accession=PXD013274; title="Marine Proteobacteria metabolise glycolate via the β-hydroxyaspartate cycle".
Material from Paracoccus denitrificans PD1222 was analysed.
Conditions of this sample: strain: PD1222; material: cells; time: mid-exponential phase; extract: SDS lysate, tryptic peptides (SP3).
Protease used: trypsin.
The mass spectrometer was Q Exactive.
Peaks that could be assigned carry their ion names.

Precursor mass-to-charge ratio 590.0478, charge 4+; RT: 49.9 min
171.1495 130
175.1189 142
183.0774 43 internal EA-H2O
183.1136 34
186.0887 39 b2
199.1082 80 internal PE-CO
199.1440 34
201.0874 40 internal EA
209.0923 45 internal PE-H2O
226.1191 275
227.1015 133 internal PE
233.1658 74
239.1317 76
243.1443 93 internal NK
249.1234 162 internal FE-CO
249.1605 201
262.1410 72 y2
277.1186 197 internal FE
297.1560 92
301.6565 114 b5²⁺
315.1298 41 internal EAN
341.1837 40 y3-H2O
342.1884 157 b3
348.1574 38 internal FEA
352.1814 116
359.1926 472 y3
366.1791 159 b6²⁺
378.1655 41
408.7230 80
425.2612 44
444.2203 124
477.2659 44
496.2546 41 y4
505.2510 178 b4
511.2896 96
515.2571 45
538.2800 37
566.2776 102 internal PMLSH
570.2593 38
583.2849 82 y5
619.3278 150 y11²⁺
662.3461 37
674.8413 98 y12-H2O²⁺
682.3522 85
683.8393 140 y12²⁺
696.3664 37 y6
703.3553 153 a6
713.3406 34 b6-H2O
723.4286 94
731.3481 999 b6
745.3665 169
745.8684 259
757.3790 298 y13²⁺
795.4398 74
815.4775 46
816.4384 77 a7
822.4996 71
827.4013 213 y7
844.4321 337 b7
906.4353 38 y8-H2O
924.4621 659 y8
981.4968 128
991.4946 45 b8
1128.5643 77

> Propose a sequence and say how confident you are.
ANRYPEIFEANKPMLSHPDK
Certainty: near certain

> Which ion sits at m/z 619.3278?
The peak at m/z 619.3278 is the ion y11²⁺, which here means the last 11 residues (ANKPMLSHPDK), charge 2+.

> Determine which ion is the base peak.
The m/z 731.3481 peak is b6, meaning the first 6 residues (ANRYPE), charge 1+.

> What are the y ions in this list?
y2, y3, y4, y5, y6, y7, y8, y11, y12 and y13.